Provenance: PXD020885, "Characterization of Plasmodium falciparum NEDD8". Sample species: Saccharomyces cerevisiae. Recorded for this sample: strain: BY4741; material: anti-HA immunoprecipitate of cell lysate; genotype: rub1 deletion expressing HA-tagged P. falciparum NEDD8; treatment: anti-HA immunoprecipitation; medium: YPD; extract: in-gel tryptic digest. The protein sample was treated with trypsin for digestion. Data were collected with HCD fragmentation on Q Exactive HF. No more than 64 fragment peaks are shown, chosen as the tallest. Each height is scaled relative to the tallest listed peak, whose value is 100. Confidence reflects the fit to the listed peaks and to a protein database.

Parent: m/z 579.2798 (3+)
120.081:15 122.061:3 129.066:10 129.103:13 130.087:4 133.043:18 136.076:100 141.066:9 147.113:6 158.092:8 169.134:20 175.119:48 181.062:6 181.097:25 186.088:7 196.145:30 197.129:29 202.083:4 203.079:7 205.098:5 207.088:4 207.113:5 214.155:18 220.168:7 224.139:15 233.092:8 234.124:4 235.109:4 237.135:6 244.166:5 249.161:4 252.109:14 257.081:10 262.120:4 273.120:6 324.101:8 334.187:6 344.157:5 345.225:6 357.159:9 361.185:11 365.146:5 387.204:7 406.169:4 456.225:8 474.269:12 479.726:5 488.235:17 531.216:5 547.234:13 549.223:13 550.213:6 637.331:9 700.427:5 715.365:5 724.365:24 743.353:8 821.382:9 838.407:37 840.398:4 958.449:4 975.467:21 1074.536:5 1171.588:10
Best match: QLYC(+57.02)PVHNSYLADR
How sure: very strong, 99%
Formula: C76H114N22O23S | Calculated monoisotopic mass: 1734.8148 Da | Precursor mass error: +1.6 ppm | Explained intensity: 71% | Bond coverage: 9 of 13 | Protein's organism: Saccharomyces cerevisiae | Order taken from the database: Q1-C4, A12-D13
Labelled peaks: 175.119 y1 | 361.185 y3 | 181.097 y3^2 | 474.269 y4 | 637.331 y5 | 724.365 y6 | 838.407 y7 | 975.467 y8 | 488.235 y8^2 | 1074.536 y9 | 1171.588 y10 | 158.092 y1-17 | 273.120 y2-17 | 344.157 y3-17 | 821.382 y7-17 | 958.449 y8-17 | 479.726 y8-17^2 | 224.139 b2-18 | 387.204 b3-18 | 547.234 b4-18 | 743.353 b6-18 | 214.155 a2 | 169.134 internal-PV-28 | 197.129 internal-PV | 202.083 internal-NS | 237.135 internal-VH | 252.109 internal-HN | 324.101 internal-YC(+57.02) | 334.187 internal-PVH | 357.159 internal-C(+57.02)PV | 365.146 internal-NSY | 133.043 immonium C(cam) | 136.076 immonium Y